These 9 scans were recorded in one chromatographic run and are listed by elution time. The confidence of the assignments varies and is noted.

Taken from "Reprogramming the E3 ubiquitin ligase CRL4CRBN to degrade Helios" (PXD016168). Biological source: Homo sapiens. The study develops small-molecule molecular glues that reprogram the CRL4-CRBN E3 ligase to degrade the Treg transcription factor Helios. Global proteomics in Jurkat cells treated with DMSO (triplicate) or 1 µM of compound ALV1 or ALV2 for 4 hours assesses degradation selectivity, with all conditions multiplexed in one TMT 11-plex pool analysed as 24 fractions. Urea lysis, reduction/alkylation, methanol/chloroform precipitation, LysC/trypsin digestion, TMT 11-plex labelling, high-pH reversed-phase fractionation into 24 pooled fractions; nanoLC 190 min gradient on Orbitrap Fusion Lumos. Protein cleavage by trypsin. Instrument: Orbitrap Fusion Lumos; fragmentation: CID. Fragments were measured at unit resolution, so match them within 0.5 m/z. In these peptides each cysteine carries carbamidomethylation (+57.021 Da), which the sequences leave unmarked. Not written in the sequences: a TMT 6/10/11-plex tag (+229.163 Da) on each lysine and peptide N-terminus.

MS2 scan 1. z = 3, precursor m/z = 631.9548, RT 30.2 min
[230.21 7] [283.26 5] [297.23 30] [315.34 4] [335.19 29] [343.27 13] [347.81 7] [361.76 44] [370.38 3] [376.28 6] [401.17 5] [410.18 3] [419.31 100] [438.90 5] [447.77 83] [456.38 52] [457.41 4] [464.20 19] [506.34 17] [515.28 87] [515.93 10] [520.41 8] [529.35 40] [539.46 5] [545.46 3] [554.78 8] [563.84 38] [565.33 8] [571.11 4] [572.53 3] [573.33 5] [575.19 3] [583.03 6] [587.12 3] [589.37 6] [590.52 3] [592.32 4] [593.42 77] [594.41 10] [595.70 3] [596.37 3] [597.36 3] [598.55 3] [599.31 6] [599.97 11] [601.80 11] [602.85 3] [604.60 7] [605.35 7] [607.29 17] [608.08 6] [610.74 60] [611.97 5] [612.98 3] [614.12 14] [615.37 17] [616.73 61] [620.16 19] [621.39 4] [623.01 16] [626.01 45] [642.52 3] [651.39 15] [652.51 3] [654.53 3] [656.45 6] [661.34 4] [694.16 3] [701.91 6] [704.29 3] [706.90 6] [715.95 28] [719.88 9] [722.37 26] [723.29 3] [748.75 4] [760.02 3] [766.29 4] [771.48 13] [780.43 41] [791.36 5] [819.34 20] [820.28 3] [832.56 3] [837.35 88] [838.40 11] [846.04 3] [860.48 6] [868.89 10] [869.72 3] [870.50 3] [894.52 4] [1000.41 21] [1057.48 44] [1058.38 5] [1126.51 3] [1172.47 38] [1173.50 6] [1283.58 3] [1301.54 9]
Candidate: no confident match

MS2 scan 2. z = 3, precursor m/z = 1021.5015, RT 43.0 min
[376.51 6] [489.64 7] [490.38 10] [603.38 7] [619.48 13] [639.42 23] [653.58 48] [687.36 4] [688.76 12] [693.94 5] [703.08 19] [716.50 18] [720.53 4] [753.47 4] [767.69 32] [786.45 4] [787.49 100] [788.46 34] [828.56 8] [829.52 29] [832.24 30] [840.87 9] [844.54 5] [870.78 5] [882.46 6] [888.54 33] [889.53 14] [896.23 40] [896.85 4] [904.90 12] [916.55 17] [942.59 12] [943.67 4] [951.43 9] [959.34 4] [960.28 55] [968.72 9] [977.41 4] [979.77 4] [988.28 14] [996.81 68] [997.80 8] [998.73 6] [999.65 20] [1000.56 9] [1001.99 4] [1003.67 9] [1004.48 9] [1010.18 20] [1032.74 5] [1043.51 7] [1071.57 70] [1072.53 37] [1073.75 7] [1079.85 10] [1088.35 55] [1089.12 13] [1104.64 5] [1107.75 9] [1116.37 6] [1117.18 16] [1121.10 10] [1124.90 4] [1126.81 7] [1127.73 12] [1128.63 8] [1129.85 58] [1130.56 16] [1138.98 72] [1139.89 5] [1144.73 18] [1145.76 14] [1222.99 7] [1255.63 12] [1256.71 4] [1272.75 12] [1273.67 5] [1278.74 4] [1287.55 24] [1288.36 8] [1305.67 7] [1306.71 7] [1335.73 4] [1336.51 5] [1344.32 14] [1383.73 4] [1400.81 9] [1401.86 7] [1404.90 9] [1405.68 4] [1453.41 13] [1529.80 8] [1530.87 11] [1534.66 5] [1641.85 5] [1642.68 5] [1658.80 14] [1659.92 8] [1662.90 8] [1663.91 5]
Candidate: MQVDQE[Dehydrated]EPHVEEQQQQTPAENK
Confidence in the match: 45%
Other possibilities: MQVD[Dehydrated]QEEPHVEEQQQQTPAENK (confidence 25%); MQVDQEE[Dehydrated]PHVEEQQQQTPAENK (confidence 20%)
The site of the modification is ambiguous.
Assigned peaks (first sequence):
y5	787.49
b17++	1138.98
b7	1071.57
y15++	996.81
b17-H2O++	1129.85
b14++	960.28
b16++	1088.35
b9++	653.58
b13++	896.23
b7 M+1	1072.53
y5 M+1	788.46
y6	888.54
b11++	767.69
b12++	832.24
y7-NH3	999.65
b10++	703.08
y8	1144.73
y8 M+1	1145.76
y12	1658.80
y6 M+1	889.53
b21++	1344.32
y3	619.48
y9	1272.75
y9-NH3	1255.63
b6	942.59
y2	490.38
y10	1400.81
y7-NH3 M+1	1000.56
b14-NH3++ or b14-H2O++	951.43
y17-H2O++	1107.75
b12	1662.90
y11	1529.80
y12 M+1	1659.92
b9	1305.67
y10 M+1	1401.86
a7	1043.51
y9 M+1	1273.67
y12-NH3	1641.85
b12 M+1	1663.91
y12-NH3 M+1	1642.68
y9-NH3 M+1	1256.71
y10-NH3	1383.73
b6 M+1	943.67

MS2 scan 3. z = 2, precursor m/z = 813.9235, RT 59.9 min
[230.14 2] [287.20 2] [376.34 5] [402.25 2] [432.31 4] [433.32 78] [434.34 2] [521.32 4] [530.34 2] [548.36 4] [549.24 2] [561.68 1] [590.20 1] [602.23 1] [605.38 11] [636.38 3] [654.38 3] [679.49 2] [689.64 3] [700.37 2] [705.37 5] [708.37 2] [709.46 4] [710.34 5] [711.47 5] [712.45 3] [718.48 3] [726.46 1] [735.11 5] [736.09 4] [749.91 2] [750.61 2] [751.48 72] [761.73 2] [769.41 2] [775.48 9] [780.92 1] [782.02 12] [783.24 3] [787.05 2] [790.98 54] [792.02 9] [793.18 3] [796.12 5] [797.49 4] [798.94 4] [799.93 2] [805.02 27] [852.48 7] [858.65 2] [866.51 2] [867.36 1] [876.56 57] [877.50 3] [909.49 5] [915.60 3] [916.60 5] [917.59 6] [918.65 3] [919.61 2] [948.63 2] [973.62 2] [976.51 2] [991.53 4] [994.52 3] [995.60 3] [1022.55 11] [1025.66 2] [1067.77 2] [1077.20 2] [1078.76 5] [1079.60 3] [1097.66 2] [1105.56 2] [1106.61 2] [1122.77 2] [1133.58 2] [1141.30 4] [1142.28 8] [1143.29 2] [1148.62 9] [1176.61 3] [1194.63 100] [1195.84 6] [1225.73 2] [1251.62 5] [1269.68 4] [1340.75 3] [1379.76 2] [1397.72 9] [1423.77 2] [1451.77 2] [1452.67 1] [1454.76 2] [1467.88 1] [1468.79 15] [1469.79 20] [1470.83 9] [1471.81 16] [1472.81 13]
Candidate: GS[Formyl]FSDTGLGDGK
Confidence in the match: 85%
Other possibilities: something else (confidence 15%)
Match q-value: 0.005
Stretches of unproven order: none
Assigned peaks:
b10	1194.63
y2	433.32
b5	751.48
y7	876.56
p-H2O++	805.02
y4	605.38
b8	1022.55
y6	775.48
b6	852.48
y9	1078.76
b11	1251.62
b7	909.49
y1	376.34
y3	548.36
y8	991.53
a3	521.32
b9	1079.60
y7 M+1	877.50
b10-H2O	1176.61
y5	718.48
a8	994.52
y11	1340.75
b4	636.38
b1	287.20
b2	402.25
y5-H2O	700.37
y8-H2O	973.62
y2 M+1	434.34

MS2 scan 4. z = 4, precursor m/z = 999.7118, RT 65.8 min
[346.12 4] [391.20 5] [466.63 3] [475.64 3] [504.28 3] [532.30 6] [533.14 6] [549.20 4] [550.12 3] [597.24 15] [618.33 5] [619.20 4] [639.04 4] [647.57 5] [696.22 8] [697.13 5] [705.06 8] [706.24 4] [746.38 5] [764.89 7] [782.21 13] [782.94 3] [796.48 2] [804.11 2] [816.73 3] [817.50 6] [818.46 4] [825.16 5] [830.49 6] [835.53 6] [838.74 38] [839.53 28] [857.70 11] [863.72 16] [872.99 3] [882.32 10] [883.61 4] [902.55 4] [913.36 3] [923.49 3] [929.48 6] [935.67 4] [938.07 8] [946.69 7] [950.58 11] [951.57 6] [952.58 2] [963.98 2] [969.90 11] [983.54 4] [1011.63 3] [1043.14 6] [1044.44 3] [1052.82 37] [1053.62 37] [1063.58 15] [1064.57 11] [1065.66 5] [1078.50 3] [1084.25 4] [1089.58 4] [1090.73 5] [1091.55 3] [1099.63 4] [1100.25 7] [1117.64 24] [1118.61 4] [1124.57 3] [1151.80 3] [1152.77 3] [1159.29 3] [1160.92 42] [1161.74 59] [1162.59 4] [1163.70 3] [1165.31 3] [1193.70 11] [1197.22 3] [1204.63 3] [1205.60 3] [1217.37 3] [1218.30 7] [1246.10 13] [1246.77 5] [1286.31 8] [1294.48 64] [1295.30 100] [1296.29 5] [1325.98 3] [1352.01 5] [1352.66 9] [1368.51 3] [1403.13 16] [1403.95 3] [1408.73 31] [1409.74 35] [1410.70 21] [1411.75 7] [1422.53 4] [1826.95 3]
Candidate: M[Oxidation]ATSQADIETDPGISEPDGATAQTSADGSQ[Deamidated]AQNLESR
Confidence in the match: 30%
Other possibilities: M[Oxidation]ATSQADIETDPGISEPDGATAQTSADGSQAQNLESR picked at isotope +1 (confidence 25%); M[Oxidation]ATSQADIETDPGISEPDGATAQTSADGSQAQN[Deamidated]LESR (confidence 20%); M[Oxidation]ATSQADIETDPGISEPDGATAQTSADGSQAQ[Deamidated]NLESR (confidence 5%); something else (confidence 20%)
Assigned peaks (first sequence):
y26++	1294.48
y23++	1160.92
b14++	838.74
b18++	1052.82
b11	1408.73
y22++	1117.64
b8	1063.58
b9++	597.24
y25++	1246.10
b13++	782.21
b7	950.58
b8 M+1	1064.57
b22-H2O++	1193.70
b15++	882.32
y19-H2O++	938.07
b11++	705.06
y8-NH3	929.48
b6	835.53
b7 M+1	951.57
y3	391.20
y10	1090.73
y11	1205.60
y10 M+1	1091.55
y4	504.28

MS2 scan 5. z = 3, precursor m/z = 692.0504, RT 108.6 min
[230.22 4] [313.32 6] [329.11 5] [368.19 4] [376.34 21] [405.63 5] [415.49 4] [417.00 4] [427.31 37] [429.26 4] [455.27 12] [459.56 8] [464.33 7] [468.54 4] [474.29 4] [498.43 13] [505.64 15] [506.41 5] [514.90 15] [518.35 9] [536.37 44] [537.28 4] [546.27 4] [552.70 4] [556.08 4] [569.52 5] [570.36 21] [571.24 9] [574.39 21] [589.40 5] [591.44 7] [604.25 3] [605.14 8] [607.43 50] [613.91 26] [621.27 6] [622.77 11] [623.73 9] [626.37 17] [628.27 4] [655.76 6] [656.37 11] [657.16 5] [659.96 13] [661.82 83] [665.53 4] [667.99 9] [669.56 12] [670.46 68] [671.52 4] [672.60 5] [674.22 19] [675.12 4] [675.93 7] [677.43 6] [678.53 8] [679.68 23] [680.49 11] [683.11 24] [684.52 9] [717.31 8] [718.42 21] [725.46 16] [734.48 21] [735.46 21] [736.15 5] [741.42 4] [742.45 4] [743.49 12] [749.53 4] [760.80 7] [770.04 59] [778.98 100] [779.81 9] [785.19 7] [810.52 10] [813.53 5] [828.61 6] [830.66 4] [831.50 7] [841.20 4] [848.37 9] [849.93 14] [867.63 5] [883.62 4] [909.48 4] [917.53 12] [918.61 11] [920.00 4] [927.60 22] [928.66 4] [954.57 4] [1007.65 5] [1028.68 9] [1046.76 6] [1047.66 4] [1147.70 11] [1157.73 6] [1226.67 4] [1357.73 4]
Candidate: VNQIGSVTES[Dehydrated]IQACK
Confidence in the match: 40%
Other possibilities: VNQIGSVTE[Dehydrated]SLQACK (confidence 35%); VNQIGSVTE[Dehydrated]SIQACK (confidence 15%); something else (confidence 10%)
Assigned peaks (first sequence):
b11++	670.46
b13++	770.04
y3	607.43
y2	536.37
b10++	613.91
b7	927.60
y1	376.34
y4-NH3	718.42
y4	735.46
b9-H2O++	570.36
b12++	734.48
y8++	574.39
b12-H2O++	725.46
b8++ or y7-H2O++	514.90
b14++	849.93
y6	917.53
y12-H2O++	743.49
y8	1147.70
b6-H2O	810.52
b4	684.52
b8	1028.68
y2-H2O	518.35
b7++	464.33
y5-NH3	831.50
b6	828.61
b9	1157.73
y3-H2O	589.40
b10	1226.67
b5	741.42
b7 M+1	928.66
y2 M+1	537.28

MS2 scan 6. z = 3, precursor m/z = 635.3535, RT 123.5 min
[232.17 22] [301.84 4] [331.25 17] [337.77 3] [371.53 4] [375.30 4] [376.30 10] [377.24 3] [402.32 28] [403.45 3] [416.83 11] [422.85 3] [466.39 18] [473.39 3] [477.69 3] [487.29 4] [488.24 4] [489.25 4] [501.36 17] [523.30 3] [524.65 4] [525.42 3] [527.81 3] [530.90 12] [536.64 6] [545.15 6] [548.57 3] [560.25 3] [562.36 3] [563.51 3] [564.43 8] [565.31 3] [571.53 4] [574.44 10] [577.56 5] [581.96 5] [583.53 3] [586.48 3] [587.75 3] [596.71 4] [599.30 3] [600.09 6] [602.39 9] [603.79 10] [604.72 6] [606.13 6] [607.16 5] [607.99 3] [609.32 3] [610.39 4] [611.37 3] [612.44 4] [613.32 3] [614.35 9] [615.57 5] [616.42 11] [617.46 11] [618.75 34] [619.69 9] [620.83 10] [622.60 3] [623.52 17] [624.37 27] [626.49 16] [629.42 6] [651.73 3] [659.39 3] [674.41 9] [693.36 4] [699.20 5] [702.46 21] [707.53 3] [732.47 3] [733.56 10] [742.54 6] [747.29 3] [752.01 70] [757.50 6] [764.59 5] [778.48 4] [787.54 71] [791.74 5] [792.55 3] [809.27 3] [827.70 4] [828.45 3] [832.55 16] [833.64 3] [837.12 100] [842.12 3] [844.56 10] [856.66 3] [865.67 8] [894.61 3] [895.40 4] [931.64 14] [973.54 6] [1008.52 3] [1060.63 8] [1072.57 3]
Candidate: FVQEVVQ[Deamidated]SQQVAVGR
Confidence in the match: 99%
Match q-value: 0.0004
Stretches of unproven order: F1-E4, G14-R15
Assigned peaks:
b13++	837.12
b12++	787.54
b11++	752.01
y4	402.32
y2	232.17
b10++	702.46
b6++	466.39
y5	501.36
y3	331.25
b5	832.55
b6	931.64
b7++	530.90
b5++	416.83
b8++	574.44
y8	844.56
b4	733.56
b7	1060.63
y9	973.54
y7	757.50
y9++	487.29
y6-NH3	612.44
y8++	422.85
y4 M+1	403.45
y10	1072.57
b5 M+1	833.64

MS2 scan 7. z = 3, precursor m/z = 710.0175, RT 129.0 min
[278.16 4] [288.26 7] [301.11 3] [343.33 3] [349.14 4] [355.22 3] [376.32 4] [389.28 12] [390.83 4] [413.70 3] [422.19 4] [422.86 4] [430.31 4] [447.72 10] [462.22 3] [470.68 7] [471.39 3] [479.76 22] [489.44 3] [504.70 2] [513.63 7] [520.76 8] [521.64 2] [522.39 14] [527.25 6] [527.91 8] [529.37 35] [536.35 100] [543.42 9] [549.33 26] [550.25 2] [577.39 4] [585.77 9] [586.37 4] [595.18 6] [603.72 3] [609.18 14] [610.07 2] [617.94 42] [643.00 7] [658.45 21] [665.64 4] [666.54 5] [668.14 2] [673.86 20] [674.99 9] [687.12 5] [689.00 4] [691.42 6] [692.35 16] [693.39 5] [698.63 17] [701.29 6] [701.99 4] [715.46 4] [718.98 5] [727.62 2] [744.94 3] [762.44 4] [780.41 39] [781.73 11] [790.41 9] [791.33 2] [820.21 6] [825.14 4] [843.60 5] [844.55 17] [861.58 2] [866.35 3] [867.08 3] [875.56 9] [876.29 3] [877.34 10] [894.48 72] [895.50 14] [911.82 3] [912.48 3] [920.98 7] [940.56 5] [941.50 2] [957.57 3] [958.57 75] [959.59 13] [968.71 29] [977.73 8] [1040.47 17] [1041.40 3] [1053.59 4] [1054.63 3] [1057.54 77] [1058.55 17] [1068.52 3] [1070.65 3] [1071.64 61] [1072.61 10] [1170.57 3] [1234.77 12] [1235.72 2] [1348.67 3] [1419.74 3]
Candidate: LSLDGQN[Deamidated]IYNACCTLR
Confidence in the match: 65%
Other possibilities: LSLDGQ[Deamidated]NIYNACCTLR (confidence 35%)
The site of the modification is ambiguous.
Assigned peaks (first sequence):
b8++	536.35
y8	1057.54
b7	958.57
y7	894.48
b8	1071.64
b9++	617.94
y6	780.41
y8++	529.37
b15-H2O++	968.71
y4	549.33
b4	658.45
y8 M+1	1058.55
y8-NH3	1040.47
y5-NH3	692.35
y7 M+1	895.50
b9-H2O++	609.18
b7 M+1	959.59
y3	389.28
b9	1234.77
y7-NH3	877.34
y7++	447.72
b8 M+1	1072.61
b12++	790.41
b3	543.42
y9++	585.77
y2	288.26
b14++	920.98
b6	843.60
b7-H2O	940.56
y5-NH3 M+1	693.39
b8-H2O	1053.59
b5	715.46
y6-H2O	762.44
b2	430.31
b1	343.33
b11	1419.74
b10	1348.67
y9	1170.57
y8-NH3 M+1	1041.40
y4 M+1	550.25
b9 M+1	1235.72

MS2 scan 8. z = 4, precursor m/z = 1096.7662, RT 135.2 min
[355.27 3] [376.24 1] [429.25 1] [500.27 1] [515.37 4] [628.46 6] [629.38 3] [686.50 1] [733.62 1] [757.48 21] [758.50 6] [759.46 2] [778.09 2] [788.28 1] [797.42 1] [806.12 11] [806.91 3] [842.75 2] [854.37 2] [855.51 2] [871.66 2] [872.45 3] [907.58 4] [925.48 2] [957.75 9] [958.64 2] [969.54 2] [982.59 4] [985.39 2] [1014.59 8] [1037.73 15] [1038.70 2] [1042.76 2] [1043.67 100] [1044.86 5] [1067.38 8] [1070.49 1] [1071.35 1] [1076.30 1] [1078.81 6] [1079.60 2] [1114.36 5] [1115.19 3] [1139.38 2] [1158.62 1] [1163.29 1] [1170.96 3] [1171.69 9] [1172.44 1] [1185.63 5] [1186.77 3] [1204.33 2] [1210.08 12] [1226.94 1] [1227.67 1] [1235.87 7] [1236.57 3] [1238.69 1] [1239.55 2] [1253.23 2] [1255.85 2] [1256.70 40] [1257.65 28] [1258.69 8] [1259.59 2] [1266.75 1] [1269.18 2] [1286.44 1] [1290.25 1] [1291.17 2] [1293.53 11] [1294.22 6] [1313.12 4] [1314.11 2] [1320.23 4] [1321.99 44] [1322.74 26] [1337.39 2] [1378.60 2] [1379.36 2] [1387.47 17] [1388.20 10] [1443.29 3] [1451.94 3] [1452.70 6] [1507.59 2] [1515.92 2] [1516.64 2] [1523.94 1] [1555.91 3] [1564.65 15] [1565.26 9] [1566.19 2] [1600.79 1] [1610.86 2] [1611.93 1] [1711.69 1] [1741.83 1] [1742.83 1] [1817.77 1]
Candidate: EGVIEPDTDAPQEMGDENAEITEEMM[Oxidation]DQAN[Deamidated]DKK
Confidence in the match: 35%
Other possibilities: EGVIEPDTDAPQEMGDENAEITEEMM[Oxidation]DQ[Deamidated]ANDKK (confidence 25%); EGVIEPDTDAPQEMGDENAEITEEM[Oxidation]MDQ[Deamidated]ANDKK (confidence 20%); EGVIEPDTDAPQEMGDEN[Deamidated]AEITEEMM[Oxidation]DQANDKK (confidence 15%)
The site of the modification is ambiguous.
Assigned peaks (first sequence):
y23+++	1043.67
y19++	1321.99
b10	1256.70
b10 M+1	1257.65
b5	757.48
y20++	1387.47
y23-H2O+++	1037.73
y23++	1564.65
y28+++	1210.08
b13++	806.12
y18++	1293.53
y16++	1171.69
b16++	957.75
y24+++	1067.38
y13++	1014.59
b5 M+1	758.50
b4	628.46
b9	1185.63
y11++	907.58
b3	515.37
y19-H2O++	1313.12
b9 M+1	1186.77
y9	1555.91
b4 M+1	629.38
y21-H2O++	1443.29
y29+++	1253.23
b6	854.37

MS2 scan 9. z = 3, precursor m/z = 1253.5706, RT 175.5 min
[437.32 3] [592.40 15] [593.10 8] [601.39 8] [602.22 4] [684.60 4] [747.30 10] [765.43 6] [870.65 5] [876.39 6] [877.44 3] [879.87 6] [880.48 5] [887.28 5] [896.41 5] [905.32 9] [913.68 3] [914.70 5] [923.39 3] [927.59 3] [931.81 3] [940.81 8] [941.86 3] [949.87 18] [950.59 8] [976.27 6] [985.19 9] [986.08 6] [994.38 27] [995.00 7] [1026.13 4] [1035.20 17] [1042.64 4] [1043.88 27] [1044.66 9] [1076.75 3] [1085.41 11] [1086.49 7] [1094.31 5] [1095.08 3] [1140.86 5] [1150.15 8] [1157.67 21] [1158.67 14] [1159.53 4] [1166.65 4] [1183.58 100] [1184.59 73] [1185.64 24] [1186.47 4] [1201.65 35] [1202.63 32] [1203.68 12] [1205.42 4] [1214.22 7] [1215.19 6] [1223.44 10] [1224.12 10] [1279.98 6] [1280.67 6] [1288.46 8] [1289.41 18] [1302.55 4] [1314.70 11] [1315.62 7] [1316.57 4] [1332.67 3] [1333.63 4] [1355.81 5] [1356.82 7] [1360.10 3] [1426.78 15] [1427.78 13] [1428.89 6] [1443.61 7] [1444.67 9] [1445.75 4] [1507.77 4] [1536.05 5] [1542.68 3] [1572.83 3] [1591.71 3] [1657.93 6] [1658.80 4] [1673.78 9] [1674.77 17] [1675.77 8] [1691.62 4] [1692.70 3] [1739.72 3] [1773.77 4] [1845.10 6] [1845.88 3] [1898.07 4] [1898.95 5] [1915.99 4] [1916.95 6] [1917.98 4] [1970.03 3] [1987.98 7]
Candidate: unidentified